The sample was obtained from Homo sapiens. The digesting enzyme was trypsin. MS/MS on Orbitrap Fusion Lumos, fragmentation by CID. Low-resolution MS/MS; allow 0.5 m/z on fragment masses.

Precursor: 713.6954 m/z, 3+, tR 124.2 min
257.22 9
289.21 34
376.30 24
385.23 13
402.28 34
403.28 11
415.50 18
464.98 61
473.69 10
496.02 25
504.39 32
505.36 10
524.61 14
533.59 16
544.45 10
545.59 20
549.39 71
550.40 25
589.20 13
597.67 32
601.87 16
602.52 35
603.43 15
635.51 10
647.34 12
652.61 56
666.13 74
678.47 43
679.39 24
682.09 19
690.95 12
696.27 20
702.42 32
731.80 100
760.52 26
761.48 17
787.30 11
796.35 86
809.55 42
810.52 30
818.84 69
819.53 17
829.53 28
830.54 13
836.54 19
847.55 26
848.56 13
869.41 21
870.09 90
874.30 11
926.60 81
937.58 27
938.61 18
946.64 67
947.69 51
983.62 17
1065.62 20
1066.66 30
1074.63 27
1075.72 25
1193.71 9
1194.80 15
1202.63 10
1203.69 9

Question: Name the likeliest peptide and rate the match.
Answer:
1. (+229.16)-LSNSESVQQQMEFLNR [high]

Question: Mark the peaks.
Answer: 289.21 = y2+ | 402.28 = y3+ | 403.28 = y3+ isotope | 533.59 = y8++ | 544.45 = b3+ | 549.39 = y4+ | 550.40 = y4+ isotope | 597.67 = y9++ | 601.87 = b9++ | 666.13 = b10++ | 678.47 = y5+ | 679.39 = y5+ isotope | 731.80 = b11++ | 760.52 = b5+ | 761.48 = b5+ isotope | 796.35 = b12++ | 809.55 = y6+ | 819.53 = a6+ | 829.53 = b6-H2O+ | 847.55 = b6+ | 848.56 = b6+ isotope | 937.58 = y7+ | 938.61 = y7+ isotope | 946.64 = b7+ | 947.69 = b7+ isotope | 1065.62 = y8+ | 1074.63 = b8+ | 1193.71 = y9+ | 1202.63 = b9+ | 1203.69 = b9+ isotope

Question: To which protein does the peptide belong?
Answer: Hamartin (TSC1, Q92574), residues 835 to 850.